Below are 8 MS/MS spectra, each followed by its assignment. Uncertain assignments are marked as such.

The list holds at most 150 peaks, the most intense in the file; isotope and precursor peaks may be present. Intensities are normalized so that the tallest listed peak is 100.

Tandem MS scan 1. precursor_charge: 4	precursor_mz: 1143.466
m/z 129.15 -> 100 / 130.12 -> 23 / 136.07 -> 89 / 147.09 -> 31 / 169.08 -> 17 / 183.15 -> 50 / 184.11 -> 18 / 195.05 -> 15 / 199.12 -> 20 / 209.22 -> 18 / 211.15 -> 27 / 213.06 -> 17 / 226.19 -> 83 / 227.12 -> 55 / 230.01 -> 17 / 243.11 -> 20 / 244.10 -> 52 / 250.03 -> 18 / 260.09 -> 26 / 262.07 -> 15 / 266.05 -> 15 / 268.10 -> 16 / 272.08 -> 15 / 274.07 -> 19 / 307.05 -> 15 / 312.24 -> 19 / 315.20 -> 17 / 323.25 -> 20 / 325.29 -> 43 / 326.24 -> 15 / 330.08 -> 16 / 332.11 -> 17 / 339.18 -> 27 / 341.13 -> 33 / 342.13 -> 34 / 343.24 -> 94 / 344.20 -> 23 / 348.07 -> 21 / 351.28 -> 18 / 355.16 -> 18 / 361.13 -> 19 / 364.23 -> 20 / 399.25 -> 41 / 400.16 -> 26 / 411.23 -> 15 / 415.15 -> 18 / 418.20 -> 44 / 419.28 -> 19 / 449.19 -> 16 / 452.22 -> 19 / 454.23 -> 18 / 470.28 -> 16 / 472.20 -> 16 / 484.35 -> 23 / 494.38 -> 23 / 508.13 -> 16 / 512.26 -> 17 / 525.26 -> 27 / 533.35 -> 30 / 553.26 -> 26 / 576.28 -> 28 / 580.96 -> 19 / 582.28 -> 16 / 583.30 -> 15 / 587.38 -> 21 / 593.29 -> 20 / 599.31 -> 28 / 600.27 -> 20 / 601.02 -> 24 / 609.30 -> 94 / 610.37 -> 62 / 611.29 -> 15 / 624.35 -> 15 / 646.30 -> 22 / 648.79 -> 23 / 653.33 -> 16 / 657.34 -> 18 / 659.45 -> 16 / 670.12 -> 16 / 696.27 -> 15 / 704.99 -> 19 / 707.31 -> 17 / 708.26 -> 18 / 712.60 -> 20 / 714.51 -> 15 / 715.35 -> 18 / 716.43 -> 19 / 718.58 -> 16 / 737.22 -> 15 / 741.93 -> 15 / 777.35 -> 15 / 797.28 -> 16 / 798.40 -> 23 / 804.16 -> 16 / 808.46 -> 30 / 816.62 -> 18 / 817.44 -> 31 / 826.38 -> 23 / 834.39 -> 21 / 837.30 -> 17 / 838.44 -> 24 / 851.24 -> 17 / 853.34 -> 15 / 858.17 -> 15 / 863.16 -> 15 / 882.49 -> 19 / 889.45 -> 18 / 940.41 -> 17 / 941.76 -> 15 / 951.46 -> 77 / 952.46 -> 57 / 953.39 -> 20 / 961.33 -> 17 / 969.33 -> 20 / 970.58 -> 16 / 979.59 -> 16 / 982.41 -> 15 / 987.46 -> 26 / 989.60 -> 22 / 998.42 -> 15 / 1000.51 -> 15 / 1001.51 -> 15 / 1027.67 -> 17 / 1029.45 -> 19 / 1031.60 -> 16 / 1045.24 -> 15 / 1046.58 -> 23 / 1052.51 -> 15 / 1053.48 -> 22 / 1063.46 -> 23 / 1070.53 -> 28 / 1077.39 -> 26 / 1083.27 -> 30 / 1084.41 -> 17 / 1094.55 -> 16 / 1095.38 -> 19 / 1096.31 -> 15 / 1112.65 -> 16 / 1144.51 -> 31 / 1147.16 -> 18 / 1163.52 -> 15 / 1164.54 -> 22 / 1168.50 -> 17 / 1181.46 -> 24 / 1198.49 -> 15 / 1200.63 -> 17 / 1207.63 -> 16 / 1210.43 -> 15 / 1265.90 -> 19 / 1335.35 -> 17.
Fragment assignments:
mz,ion
129.15,y1-H2O
343.24,b3
136.07,immonium Y
951.46,b9
952.46,b9+i
244.10,b2
418.20,y4
147.09,y1
808.46,a8
533.35,y5
260.09,y2
553.26,b5
646.30,y6
593.29,b6-NH3
243.11,y2-NH3
361.13,y3
715.35,y7-H3PO4
315.20,a3
1168.50,y11-H3PO4
707.31,b7
653.33,b12²⁺
Proposed sequence: KDVPLGPEDPKEEDGS(ph)FDYS(ph)DEDNKPLQGS(ph)QTS(ph)LDGTIK
Est. probability: 0.45
Not ruled out: KDVPLGPEDPKEEDGS(ph)FDYS(ph)DEDNKPLQGSQT(ph)S(ph)LDGTIK (0.15); KDVPLGPEDPKEEDGS(ph)FDYS(ph)DEDNKPLQGS(ph)QT(ph)SLDGTIK (0.10); KDVPLGPEDPKEEDGS(ph)FDY(ph)SDEDNKPLQGS(ph)QTS(ph)LDGTIK (0.10)

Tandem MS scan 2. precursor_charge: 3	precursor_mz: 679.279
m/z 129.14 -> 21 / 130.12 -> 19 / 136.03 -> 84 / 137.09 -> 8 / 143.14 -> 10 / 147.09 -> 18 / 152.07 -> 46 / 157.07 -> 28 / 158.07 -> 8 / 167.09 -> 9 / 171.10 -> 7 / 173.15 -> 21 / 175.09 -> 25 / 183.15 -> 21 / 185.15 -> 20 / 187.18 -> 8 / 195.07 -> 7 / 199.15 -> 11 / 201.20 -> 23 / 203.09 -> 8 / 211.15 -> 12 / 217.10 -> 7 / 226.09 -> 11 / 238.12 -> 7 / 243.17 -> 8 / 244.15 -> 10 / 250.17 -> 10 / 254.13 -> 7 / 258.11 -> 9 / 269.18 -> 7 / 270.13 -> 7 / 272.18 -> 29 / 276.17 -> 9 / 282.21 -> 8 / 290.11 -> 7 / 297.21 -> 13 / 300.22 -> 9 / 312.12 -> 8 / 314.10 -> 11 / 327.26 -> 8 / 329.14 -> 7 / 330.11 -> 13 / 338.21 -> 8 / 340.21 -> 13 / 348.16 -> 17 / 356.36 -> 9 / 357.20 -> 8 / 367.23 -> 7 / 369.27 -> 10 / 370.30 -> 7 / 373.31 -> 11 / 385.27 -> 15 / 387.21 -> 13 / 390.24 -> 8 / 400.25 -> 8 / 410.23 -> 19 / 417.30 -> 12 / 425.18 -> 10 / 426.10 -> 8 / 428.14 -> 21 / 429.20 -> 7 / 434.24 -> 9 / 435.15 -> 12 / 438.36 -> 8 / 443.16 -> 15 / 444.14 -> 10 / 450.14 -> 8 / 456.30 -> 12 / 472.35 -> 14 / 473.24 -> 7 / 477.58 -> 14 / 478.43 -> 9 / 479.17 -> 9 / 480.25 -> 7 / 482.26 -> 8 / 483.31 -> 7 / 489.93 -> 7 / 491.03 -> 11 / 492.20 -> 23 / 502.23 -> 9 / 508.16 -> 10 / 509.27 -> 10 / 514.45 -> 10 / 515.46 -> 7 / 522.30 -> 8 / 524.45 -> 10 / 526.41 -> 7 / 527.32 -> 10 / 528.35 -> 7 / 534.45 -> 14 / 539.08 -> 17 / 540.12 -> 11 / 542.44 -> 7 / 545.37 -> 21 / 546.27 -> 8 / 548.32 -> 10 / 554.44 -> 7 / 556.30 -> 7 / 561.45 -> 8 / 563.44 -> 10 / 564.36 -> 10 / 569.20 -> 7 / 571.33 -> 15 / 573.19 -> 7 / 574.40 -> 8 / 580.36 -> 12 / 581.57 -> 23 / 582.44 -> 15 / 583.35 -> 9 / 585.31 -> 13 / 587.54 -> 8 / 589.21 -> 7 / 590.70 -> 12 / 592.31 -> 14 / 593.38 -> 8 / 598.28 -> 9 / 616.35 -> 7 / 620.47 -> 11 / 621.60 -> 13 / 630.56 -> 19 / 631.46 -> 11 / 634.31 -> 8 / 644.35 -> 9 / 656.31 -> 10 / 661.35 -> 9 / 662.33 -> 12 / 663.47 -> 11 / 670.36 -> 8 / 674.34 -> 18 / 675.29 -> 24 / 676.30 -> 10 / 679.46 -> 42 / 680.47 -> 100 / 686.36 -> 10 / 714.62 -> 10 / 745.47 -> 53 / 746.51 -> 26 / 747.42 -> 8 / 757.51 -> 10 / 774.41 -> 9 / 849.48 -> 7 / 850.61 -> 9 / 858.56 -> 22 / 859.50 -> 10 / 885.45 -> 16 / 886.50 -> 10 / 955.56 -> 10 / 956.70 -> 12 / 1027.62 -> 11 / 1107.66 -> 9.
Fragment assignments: no assignments
Proposed sequence: unidentified

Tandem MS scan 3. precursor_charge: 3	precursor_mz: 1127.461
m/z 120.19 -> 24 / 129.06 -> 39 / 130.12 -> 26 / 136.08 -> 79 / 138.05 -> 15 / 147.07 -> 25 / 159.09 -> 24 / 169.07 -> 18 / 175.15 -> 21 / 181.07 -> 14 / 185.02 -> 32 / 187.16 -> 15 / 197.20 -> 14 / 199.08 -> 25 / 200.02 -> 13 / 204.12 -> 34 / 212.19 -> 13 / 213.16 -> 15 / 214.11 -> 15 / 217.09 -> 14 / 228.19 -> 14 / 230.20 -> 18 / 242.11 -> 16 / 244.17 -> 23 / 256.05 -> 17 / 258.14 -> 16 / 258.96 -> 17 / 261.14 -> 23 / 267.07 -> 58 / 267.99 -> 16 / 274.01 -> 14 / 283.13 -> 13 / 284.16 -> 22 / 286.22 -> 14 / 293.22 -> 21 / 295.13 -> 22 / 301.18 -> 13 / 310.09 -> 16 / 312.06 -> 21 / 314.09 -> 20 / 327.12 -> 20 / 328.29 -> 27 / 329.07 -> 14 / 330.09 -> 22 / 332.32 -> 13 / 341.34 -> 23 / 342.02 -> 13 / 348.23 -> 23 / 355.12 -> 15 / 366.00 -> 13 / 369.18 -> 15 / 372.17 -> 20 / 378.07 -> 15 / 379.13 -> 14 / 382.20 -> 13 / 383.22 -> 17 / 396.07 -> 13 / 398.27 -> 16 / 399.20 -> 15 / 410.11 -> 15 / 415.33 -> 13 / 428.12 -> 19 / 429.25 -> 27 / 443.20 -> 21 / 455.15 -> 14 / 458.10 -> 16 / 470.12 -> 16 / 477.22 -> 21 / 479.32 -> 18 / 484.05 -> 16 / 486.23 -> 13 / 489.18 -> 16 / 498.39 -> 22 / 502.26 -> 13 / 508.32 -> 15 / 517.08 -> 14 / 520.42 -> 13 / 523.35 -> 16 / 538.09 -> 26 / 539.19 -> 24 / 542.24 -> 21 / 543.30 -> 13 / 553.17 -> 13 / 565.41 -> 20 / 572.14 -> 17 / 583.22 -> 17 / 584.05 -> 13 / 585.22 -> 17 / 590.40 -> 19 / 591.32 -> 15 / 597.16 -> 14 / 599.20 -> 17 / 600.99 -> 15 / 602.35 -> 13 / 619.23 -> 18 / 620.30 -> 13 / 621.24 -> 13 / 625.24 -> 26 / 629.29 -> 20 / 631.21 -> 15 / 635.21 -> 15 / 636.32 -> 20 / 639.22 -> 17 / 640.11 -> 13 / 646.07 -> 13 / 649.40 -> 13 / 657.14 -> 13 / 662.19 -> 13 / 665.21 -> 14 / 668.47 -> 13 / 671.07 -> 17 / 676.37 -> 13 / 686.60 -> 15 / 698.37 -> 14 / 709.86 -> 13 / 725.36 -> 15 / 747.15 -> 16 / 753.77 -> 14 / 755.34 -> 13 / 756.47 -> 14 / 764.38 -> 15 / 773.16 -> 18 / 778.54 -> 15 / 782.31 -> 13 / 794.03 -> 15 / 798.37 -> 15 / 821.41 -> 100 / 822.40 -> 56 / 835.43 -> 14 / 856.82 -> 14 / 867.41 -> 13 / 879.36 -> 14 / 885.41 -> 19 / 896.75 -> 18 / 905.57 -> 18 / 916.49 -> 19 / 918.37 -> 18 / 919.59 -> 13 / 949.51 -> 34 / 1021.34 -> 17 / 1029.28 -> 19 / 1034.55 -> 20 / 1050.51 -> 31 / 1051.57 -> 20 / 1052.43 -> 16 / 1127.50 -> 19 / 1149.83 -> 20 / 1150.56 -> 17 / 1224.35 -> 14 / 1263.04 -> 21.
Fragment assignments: no assignments
Proposed sequence: none found

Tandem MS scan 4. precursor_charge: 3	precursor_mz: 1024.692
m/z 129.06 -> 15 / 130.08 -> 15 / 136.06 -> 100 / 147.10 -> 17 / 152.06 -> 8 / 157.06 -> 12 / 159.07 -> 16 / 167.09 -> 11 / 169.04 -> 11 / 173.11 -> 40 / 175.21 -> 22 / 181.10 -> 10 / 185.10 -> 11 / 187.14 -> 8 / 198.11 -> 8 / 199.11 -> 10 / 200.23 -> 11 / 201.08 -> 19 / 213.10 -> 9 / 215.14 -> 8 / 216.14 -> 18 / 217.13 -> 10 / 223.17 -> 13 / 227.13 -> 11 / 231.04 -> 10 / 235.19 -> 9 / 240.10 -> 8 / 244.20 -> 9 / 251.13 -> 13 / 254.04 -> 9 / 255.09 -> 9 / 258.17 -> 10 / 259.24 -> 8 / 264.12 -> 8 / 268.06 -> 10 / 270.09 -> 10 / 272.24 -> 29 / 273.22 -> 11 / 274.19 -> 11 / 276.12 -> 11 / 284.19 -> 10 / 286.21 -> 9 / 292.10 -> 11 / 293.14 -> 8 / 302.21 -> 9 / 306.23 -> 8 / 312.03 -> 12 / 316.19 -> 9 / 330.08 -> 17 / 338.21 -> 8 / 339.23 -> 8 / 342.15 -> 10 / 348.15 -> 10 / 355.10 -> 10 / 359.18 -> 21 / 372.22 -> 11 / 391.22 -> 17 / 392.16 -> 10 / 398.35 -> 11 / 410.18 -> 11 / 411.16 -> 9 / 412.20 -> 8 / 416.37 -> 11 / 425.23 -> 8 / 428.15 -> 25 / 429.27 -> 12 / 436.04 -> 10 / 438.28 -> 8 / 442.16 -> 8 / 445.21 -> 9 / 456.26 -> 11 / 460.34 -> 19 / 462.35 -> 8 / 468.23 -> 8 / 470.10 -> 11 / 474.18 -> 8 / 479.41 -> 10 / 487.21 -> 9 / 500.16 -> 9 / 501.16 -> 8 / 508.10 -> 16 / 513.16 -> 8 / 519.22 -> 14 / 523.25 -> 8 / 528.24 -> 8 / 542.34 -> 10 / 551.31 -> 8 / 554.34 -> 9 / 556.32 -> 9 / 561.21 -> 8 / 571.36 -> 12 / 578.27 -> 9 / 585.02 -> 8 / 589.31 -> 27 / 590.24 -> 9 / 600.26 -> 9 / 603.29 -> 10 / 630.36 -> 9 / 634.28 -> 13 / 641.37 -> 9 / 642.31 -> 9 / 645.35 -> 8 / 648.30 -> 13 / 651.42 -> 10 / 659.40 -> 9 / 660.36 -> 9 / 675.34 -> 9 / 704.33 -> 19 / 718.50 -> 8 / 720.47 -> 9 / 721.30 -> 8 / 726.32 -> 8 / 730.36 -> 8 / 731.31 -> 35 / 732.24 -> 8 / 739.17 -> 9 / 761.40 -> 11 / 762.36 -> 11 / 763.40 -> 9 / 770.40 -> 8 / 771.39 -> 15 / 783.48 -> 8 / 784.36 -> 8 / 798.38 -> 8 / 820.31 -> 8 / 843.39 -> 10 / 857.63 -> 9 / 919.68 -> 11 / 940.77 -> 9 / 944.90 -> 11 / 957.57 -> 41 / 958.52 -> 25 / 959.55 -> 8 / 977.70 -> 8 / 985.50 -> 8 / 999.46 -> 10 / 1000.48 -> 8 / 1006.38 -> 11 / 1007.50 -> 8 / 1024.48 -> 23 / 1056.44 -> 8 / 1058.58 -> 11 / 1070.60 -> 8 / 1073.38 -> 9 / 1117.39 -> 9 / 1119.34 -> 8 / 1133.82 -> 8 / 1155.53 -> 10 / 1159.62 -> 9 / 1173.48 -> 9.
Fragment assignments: no assignments
Proposed sequence: no peptide assigned

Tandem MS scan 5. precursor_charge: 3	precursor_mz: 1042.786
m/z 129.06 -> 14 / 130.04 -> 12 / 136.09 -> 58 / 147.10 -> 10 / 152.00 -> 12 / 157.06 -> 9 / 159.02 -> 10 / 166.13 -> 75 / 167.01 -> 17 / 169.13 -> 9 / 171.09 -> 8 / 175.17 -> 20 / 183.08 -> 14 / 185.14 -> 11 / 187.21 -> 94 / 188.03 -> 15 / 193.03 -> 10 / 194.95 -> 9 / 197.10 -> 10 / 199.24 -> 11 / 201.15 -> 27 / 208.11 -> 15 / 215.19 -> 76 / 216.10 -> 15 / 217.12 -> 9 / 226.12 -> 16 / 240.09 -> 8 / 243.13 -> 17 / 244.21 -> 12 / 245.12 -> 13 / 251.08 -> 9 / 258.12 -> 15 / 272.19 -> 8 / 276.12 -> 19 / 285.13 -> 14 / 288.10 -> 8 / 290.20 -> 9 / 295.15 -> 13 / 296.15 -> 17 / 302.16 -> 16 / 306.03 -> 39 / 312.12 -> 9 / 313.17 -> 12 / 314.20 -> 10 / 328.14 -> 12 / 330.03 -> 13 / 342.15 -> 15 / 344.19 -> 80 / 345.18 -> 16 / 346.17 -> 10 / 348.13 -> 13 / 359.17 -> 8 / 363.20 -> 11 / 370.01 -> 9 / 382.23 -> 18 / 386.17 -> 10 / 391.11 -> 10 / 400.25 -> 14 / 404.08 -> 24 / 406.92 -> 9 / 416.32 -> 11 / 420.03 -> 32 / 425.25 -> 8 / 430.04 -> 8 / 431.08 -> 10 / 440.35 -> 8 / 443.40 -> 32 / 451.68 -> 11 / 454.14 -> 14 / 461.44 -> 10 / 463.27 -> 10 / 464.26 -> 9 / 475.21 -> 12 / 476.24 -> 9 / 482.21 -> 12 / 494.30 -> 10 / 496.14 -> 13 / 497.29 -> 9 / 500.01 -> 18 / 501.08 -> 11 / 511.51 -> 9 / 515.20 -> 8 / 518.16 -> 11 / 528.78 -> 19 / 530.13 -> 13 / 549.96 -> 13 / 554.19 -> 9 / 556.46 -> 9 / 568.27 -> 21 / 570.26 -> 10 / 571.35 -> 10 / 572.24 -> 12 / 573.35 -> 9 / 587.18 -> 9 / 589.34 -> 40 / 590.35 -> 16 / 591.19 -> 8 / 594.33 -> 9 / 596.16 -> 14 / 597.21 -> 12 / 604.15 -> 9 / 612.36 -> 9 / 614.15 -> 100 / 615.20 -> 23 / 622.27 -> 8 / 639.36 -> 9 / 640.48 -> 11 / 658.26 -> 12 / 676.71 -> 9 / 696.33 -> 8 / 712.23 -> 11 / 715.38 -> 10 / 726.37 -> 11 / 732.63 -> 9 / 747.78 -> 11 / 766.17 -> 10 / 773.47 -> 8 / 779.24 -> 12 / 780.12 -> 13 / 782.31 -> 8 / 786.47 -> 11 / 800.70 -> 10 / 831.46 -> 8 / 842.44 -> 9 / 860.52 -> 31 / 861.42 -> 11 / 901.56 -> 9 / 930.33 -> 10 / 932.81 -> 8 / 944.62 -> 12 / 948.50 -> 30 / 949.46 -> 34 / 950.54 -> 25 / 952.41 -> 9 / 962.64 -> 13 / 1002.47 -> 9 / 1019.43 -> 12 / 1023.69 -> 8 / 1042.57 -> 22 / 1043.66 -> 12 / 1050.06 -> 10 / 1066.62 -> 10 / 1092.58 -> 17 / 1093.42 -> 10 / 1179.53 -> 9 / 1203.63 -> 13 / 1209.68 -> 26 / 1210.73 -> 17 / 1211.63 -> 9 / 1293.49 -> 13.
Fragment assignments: no assignments
Proposed sequence: no peptide assigned

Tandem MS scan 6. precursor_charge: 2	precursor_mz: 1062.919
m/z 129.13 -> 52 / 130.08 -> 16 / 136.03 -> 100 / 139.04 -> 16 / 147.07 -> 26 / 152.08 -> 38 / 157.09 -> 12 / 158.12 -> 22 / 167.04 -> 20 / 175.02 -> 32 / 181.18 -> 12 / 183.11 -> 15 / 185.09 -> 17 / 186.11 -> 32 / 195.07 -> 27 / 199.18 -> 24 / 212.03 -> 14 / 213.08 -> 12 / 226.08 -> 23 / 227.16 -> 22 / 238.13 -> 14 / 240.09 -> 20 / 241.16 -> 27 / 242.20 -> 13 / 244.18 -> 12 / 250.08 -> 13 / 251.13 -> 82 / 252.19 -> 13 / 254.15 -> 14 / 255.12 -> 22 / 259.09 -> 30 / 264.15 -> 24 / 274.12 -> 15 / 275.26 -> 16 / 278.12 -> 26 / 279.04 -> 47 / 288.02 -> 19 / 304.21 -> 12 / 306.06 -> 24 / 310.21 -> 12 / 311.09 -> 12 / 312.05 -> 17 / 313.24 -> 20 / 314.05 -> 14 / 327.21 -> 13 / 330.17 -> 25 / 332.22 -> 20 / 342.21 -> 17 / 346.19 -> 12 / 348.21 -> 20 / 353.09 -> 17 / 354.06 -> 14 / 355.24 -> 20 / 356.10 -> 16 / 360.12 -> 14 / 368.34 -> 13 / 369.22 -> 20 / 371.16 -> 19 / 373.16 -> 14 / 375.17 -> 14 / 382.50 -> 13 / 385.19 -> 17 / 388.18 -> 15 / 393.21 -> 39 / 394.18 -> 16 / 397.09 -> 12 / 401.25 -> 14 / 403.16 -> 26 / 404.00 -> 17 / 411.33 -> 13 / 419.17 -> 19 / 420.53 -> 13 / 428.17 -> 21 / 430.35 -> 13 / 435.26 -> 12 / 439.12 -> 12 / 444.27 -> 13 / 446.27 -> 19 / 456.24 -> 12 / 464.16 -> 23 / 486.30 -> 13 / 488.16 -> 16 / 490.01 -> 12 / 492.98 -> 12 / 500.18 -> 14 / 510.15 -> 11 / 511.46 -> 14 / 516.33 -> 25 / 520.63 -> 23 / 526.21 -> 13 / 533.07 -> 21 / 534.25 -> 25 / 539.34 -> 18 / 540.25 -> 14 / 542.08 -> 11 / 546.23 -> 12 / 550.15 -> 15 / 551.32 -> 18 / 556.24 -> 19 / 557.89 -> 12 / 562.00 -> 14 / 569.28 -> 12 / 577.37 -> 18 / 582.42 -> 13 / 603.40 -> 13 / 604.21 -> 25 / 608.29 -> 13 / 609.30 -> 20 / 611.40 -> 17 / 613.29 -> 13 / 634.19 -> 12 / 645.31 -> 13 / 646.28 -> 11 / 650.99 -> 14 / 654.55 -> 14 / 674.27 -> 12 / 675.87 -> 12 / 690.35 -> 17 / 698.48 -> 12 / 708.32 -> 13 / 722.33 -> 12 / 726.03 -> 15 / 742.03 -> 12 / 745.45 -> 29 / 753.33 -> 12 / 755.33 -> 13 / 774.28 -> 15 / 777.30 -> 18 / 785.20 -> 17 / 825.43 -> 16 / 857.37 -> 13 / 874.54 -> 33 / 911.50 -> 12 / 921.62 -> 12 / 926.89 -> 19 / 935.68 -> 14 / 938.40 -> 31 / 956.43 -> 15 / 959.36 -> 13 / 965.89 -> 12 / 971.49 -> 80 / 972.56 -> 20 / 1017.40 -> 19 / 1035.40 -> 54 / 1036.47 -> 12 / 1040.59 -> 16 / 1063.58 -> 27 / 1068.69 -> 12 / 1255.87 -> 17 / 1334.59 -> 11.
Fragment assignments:
mz,ion
136.03,immonium Y
251.13,a2
1035.40,y9
129.13,y1-H2O
279.04,b2
393.21,b3
938.40,y8
147.07,y1
604.21,b6-H2O
534.25,b5-NH3
464.16,b4
375.17,b3-H2O
373.16,y3-H2O
1036.47,y9+i
Proposed sequence: DYNASASTIS(ph)PPSSM(ox)EEDK
Est. probability: 0.85
Not ruled out: DYNASAST(ph)ISPPSSM(ox)EEDK (0.10)
Share of listed intensity explained: 19%
Stretches of unproven order: D1-Y2, S5-S10, P12-D18

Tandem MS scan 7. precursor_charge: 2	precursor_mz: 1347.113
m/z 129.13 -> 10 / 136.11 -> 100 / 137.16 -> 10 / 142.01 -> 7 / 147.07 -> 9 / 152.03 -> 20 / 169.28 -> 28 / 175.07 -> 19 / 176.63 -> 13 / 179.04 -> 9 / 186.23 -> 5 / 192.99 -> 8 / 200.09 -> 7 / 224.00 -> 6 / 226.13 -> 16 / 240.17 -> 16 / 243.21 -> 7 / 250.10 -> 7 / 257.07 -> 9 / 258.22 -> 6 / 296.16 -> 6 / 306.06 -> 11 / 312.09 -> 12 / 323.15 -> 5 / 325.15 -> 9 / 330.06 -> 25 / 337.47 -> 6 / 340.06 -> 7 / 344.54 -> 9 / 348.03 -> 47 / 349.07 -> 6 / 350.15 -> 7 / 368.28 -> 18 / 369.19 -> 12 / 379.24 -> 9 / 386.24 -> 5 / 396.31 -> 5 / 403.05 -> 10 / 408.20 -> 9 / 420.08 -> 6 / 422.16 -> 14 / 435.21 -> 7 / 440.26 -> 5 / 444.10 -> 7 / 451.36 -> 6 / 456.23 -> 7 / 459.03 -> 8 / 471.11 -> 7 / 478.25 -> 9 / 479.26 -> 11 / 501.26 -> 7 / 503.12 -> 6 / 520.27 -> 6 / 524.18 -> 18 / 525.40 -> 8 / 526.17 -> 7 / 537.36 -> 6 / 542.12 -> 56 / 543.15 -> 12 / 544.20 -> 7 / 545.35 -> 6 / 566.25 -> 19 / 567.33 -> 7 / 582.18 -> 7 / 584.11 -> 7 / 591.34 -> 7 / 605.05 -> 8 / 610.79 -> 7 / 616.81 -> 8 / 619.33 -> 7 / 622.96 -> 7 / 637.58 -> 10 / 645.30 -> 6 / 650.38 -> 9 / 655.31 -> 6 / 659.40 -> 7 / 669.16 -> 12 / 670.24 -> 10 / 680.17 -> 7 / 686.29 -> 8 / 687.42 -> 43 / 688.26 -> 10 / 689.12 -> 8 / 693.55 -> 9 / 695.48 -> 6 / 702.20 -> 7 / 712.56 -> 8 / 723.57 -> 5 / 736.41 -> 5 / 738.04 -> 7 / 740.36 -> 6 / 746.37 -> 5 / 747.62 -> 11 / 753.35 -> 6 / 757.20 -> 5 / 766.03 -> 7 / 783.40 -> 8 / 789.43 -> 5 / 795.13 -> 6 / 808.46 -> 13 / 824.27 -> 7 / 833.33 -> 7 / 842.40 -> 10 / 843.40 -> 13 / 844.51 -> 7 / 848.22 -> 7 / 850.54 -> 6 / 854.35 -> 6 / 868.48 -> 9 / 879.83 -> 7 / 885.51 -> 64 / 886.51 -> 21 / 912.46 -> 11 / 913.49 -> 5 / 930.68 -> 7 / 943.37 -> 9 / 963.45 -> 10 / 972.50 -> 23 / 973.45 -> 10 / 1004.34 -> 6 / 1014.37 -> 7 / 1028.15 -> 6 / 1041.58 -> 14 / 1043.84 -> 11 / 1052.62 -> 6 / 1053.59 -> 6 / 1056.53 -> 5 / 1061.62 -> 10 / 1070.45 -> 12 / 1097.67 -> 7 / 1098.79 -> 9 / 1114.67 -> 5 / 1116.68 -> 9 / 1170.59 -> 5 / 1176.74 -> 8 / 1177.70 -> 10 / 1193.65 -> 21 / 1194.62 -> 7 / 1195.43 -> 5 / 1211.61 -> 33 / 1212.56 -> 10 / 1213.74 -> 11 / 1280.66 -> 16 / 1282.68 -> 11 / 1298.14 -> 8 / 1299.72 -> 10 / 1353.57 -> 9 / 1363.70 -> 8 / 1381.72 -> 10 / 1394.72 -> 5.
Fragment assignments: no assignments
Proposed sequence: no reliable match

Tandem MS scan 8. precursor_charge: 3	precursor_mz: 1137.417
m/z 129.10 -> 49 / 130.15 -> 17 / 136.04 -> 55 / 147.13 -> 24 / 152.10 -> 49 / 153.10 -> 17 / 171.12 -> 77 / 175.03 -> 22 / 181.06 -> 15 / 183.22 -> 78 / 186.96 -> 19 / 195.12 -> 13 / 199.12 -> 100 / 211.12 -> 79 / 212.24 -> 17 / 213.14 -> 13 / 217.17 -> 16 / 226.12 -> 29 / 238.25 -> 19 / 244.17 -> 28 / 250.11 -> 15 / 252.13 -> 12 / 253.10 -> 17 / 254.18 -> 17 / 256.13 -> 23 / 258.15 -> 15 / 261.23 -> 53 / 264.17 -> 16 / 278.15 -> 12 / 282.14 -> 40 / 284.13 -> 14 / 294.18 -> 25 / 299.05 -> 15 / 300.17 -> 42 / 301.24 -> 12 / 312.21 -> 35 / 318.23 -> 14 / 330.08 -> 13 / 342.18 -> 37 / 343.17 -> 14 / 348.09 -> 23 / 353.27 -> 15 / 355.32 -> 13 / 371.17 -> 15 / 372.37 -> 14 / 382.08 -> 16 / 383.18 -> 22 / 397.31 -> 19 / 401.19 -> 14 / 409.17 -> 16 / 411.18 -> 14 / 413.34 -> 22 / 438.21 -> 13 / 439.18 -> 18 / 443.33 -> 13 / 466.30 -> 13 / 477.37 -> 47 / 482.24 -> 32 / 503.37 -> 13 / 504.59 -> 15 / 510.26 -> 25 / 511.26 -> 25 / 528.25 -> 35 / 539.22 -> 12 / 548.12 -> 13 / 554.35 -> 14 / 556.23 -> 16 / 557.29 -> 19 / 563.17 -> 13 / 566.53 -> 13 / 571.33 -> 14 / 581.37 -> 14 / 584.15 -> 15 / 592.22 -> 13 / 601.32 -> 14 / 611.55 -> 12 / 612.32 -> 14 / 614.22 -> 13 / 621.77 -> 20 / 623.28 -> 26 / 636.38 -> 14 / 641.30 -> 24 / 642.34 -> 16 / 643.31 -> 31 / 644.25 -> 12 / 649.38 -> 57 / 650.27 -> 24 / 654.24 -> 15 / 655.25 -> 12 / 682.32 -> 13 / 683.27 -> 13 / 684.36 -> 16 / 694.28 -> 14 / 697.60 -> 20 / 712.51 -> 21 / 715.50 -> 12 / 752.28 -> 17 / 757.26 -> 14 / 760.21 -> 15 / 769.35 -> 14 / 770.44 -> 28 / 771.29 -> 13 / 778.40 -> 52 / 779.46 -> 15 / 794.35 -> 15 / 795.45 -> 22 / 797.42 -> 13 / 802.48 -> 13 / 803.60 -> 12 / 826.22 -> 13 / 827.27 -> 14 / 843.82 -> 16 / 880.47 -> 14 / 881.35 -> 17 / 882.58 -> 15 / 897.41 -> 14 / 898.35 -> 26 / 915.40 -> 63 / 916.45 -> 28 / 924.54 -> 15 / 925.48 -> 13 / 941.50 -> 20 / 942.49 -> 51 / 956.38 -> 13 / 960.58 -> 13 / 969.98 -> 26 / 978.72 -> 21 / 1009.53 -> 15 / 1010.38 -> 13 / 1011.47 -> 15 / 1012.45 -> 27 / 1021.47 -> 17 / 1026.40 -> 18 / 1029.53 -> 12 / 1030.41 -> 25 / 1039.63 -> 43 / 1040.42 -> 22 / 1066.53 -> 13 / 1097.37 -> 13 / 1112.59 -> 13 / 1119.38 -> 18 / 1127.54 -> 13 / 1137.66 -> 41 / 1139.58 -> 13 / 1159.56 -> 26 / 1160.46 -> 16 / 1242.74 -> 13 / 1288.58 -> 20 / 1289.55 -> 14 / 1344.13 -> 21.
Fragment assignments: no assignments
Proposed sequence: unassigned

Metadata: The sample material stems from Mus musculus. Recorded on Orbitrap Fusion Lumos. MS2 resolution: low (0.5 m/z tolerance).